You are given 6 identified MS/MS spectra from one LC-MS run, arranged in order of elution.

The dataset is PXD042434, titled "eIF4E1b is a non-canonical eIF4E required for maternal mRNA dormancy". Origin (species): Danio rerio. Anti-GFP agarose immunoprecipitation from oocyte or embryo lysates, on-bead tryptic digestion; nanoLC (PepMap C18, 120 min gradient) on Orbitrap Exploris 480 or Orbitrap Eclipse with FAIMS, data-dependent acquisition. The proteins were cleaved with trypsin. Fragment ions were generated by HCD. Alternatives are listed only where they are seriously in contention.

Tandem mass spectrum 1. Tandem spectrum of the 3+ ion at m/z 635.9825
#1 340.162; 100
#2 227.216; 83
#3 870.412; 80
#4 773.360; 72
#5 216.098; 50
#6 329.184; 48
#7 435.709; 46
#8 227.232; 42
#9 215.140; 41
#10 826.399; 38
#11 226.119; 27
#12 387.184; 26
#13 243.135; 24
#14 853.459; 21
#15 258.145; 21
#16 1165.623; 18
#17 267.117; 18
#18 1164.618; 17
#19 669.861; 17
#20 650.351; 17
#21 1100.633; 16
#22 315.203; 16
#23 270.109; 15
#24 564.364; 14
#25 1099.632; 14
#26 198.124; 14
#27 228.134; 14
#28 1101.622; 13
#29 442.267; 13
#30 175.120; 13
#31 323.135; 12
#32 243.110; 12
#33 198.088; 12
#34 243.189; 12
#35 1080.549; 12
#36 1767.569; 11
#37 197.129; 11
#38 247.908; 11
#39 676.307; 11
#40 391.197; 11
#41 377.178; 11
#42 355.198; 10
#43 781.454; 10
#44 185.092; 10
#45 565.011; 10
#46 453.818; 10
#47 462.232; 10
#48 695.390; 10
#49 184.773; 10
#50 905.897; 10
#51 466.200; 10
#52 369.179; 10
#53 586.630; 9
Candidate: ASLDPGDLGPLPPGWEER - highly likely, 90%
Elemental formula: C85H128N22O28; Order taken from the database: A1-D4, P5-G9, P10-L11, G14-E17
Fragment assignments: 175.120 y1+; 270.109 internal DPG; 369.179 b4-H2O+; 387.184 b4+; 435.709 y7++; 676.307 y5+; 773.360 y6+; 826.399 b9+; 870.412 y7+; 1080.549 y9+

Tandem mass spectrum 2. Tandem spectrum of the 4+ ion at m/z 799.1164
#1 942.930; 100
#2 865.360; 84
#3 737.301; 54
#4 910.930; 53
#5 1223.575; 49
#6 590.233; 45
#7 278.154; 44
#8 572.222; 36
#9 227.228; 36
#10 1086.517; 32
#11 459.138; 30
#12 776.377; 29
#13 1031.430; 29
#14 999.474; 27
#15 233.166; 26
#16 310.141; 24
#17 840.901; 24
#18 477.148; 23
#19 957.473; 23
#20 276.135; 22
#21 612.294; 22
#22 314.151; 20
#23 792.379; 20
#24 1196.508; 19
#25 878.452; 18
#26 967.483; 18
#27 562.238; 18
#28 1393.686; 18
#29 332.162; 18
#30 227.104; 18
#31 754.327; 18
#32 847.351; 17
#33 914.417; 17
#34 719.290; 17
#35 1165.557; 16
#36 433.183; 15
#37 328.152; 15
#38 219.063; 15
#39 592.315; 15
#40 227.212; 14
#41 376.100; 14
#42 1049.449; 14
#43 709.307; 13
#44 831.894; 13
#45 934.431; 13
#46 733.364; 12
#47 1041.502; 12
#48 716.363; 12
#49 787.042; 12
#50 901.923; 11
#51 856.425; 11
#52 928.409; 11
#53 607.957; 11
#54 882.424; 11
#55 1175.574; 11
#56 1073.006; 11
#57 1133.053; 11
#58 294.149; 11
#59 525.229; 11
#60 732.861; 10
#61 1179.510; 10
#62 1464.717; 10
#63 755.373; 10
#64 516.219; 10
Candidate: C[+45.9877]PETLFQPSFIGM[+15.9949]ESAGIHETTYNSIMK - highly likely, 85% or something unlisted - less likely, 15%
Fragment assignments: 219.063 a2+; 227.104 internal PE; 276.135 internal FQ; 278.154 y2+; 310.141 internal PET-H2O; 314.151 internal PSF-H2O; 328.152 internal PET; 332.162 internal PSF; 376.100 b3+; 459.138 b4-H2O+; 477.148 b4+; 562.238 a5+; 572.222 b5-H2O+; 590.233 b5+; 592.315 y5+; 612.294 y10++; 709.307 a6+; 716.363 internal PETLFQ; 719.290 b6-H2O+; 732.861 y13++; 733.364 y13++ isotope; 737.301 b6+; 755.373 y6+; 776.377 y14++; 831.894 y15-H2O++; 840.901 y15++; 847.351 b7-H2O+; 856.425 y7+; 865.360 b7+; 882.424 y16-CH4SO++; 910.930 y17-CH4SO++; 914.417 y16++; 942.930 y17++; 957.473 y8+; 999.474 y18++; 1031.430 b9-H2O+; 1049.449 b9+; 1073.006 y19++; 1086.517 y9+; 1196.508 b10+; 1223.575 y10+; 1393.686 y12+; 1464.717 y13+

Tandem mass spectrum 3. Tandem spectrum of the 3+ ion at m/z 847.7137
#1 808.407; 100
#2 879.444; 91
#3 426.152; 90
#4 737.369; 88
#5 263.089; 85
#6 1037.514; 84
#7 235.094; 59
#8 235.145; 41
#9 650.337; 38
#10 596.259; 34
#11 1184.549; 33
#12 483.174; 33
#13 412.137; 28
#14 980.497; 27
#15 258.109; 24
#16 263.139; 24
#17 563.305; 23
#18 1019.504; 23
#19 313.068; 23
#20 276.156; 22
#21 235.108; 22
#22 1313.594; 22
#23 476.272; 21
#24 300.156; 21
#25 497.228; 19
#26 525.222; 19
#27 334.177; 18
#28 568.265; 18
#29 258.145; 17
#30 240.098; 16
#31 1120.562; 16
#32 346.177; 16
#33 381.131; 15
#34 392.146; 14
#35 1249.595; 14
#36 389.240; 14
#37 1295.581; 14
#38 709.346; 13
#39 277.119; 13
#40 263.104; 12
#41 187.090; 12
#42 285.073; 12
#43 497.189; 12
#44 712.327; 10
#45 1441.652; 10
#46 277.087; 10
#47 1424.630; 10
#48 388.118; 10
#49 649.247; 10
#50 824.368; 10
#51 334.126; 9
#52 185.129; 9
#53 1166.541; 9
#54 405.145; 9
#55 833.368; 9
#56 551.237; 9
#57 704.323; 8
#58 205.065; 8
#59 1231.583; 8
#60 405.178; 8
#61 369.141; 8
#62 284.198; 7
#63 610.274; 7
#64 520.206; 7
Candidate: LC[+45.9877]YVALDFEQEM[+15.9949]GTAASSSSLEK - highly likely, 90%
Fragment assignments: 185.129 internal AL; 205.065 internal M[+15.9949]G; 235.094 a2+; 235.108 internal DF-CO; 235.145 internal YV-CO; 240.098 internal EQ-H2O; 258.109 internal EQ; 258.145 y2-H2O+; 263.089 b2+; 263.104 internal DF; 263.139 internal YV; 276.156 y2+; 277.087 internal EM[+15.9949]; 277.119 internal FE; 284.198 internal VAL; 285.073 internal C[+45.9877]Y-CO; 300.156 internal ALD; 313.068 internal C[+45.9877]Y; 334.177 internal YVA; 389.240 y3+; 392.146 internal DFE; 405.145 internal QEM[+15.9949]; 405.178 internal FEQ; 412.137 internal C[+45.9877]YV; 426.152 b3+; 476.272 y4+; 483.174 internal C[+45.9877]YVA; 497.228 a4+; 520.206 internal DFEQ; 525.222 b4+; 563.305 y5+; 568.265 a5+; 596.259 b5+; 650.337 y6+; 709.346 b6+; 712.327 y14-H2O++; 737.369 y7+; 808.407 y8+; 824.368 b7+; 879.444 y9+; 980.497 y10+; 1019.504 y11-H2O+; 1037.514 y11+; 1166.541 y12-H2O+; 1184.549 y12+; 1249.595 y13-CH4SO+; 1295.581 y13-H2O+; 1313.594 y13+; 1424.630 y14-NH3+; 1441.652 y14+

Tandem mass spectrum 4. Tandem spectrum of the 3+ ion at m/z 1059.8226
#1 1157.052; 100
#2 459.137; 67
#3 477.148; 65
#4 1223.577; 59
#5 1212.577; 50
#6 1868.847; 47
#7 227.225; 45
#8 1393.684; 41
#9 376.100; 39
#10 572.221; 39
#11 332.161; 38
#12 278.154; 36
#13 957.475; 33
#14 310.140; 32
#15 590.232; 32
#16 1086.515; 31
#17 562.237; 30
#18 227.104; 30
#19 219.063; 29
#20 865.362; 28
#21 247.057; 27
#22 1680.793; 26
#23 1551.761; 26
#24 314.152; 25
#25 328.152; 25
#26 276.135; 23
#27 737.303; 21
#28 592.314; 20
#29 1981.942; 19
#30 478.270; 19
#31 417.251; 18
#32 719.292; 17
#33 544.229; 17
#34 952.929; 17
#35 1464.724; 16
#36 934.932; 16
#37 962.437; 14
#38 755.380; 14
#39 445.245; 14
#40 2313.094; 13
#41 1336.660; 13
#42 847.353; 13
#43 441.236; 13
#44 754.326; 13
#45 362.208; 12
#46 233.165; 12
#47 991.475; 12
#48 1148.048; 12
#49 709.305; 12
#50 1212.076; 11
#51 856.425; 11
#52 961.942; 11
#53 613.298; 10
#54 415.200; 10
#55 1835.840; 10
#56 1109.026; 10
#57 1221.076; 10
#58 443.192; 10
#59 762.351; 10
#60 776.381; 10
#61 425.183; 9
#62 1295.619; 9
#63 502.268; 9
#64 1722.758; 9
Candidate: C[+45.9877]PETLFQPSFIGMESAGIHETTYNSIMK - highly likely, 90%
Fragment assignments: 219.063 a2+; 227.104 internal PE; 247.057 b2+; 276.135 internal FQ; 278.154 y2+; 310.140 internal PET-H2O; 314.152 internal PSF-H2O; 328.152 internal PET; 332.161 internal PSF; 362.208 internal TLF; 376.100 b3+; 441.236 internal PETL; 445.245 internal PSFI; 459.137 b4-H2O+; 477.148 b4+; 478.270 y4+; 502.268 internal PSFIG; 562.237 a5+; 572.221 b5-H2O+; 590.232 b5+; 592.314 y5+; 709.305 a6+; 719.292 b6-H2O+; 737.303 b6+; 755.380 y6+; 776.381 y14++; 847.353 b7-H2O+; 856.425 y7+; 865.362 b7+; 934.932 y17++; 957.475 y8+; 991.475 y18++; 1086.515 y9+; 1148.048 y21-H2O++; 1157.052 y21++; 1212.076 y22-H2O++; 1212.577 y22-NH3++; 1221.076 y22++; 1223.577 y10+; 1336.660 y11+; 1393.684 y12+; 1464.724 y13+; 1551.761 y14+; 1680.793 y15+; 1868.847 y17+; 1981.942 y18+; 2313.094 y21+

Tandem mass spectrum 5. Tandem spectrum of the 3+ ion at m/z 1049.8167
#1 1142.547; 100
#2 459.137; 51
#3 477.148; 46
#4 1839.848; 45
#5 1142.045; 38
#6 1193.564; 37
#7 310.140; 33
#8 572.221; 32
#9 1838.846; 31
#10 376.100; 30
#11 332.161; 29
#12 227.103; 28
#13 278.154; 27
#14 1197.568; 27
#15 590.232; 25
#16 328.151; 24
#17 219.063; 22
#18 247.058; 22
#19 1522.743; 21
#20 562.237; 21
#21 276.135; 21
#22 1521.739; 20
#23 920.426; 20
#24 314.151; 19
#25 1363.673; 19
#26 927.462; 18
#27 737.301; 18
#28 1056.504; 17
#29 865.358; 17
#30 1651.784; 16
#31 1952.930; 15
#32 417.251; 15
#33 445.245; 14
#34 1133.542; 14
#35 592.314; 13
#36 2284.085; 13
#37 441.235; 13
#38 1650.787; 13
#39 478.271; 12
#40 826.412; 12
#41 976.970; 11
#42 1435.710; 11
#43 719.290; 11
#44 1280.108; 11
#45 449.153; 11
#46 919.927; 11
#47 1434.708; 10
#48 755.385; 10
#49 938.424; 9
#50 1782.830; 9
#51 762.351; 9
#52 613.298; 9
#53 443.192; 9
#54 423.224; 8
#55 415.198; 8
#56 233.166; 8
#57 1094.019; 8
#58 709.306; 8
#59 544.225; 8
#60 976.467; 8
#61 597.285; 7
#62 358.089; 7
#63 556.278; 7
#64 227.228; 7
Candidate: C[+45.9877]PETLFQPSFIGMESAGIHETAYNSIMK - highly likely, 90%
Fragment assignments: 219.063 a2+; 227.103 internal PE; 247.058 b2+; 276.135 internal FQ; 278.154 y2+; 310.140 internal PET-H2O; 314.151 internal PSF-H2O; 328.151 internal PET; 332.161 internal PSF; 358.089 b3-H2O+; 376.100 b3+; 441.235 internal PETL; 445.245 internal PSFI; 449.153 a4+; 459.137 b4-H2O+; 477.148 b4+; 478.271 y4+; 562.237 a5+; 572.221 b5-H2O+; 590.232 b5+; 592.314 y5+; 597.285 y10++; 709.306 a6+; 719.290 b6-H2O+; 737.301 b6+; 755.385 y6+; 826.412 y7+; 865.358 b7+; 919.927 y17++; 920.426 y17++ isotope; 927.462 y8+; 976.467 y18++; 976.970 y18++ isotope; 1056.504 y9+; 1133.542 y21-NH3++; 1142.045 y21++; 1142.547 y21++ isotope; 1193.564 y10+; 1197.568 y22-NH3++; 1363.673 y12+; 1434.708 y13+; 1435.710 y13+ isotope; 1521.739 y14+; 1522.743 y14+ isotope; 1650.787 y15+; 1651.784 y15+ isotope; 1838.846 y17+; 1839.848 y17+ isotope

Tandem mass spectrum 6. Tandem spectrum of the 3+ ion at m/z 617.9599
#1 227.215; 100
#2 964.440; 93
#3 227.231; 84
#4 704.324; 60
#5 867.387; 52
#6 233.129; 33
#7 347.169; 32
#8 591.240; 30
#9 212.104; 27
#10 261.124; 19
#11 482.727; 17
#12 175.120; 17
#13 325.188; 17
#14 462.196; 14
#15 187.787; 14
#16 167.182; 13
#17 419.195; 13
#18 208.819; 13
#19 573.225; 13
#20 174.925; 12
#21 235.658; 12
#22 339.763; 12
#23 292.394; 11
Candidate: LGMDFPNLPYLEDGDR - highly likely, 90%
Elemental formula: C82H122N20O27S; Order taken from the database: L1-L8, G14-D15
Fragment assignments: 175.120 y1+; 212.104 internal PN; 233.129 internal PY-CO; 261.124 internal PY; 325.188 internal PNL; 347.169 y3+; 462.196 y4+; 482.727 y8++; 573.225 y5-H2O+; 591.240 y5+; 704.324 y6+; 867.387 y7+; 964.440 y8+